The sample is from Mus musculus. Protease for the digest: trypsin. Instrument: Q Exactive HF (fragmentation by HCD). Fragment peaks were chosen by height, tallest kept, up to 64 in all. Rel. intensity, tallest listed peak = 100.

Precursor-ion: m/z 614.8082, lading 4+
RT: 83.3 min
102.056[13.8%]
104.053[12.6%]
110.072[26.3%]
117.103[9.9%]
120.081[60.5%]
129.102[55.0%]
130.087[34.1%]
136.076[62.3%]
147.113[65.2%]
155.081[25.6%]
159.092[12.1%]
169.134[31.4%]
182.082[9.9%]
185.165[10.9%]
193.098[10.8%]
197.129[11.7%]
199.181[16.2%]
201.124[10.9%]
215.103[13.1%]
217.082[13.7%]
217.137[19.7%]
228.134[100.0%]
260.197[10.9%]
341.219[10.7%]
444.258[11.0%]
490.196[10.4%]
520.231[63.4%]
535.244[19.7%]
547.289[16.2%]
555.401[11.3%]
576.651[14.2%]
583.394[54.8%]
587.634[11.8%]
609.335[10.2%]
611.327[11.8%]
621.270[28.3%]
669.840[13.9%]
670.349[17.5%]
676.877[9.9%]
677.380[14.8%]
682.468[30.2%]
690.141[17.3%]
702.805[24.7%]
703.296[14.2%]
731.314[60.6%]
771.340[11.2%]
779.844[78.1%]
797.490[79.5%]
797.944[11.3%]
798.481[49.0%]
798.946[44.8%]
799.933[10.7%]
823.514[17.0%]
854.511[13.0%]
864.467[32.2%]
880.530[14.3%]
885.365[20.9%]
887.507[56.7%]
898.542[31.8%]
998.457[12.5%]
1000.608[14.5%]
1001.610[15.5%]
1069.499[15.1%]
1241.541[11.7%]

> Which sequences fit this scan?
LRLTVVDTPGYGDAINCRDCFK
Estimated confidence: firm
Could also be: none

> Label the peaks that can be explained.
120.08 [imm F] | 129.10 [y1-H2O] | 130.09 [y1-NH3] | 136.08 [imm Y] | 147.11 [y1] | 155.08 [internal PG] | 201.12 [internal TV] | 215.10 [internal VD] | 217.08 [internal DT] | 228.13 [internal IN] | 490.20 [internal PGYGD] | 520.23 [y14^3+] | 535.24 [y9^2+] | 555.40 [a5] | 583.39 [b5] | 621.27 [y11^2+] | 682.47 [b6] | 702.81 [y12^2+] | 731.31 [y13^2+] | 771.34 [y6] | 779.84 [y14^2+] | 797.49 [b7] | 880.53 [b8-H2O] | 885.37 [y7] | 898.54 [b8] | 998.46 [y8] | 1069.50 [y9] | 1241.54 [y11]

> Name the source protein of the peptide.
Septin-2 (Septin2, P42208), residues 95 to 116.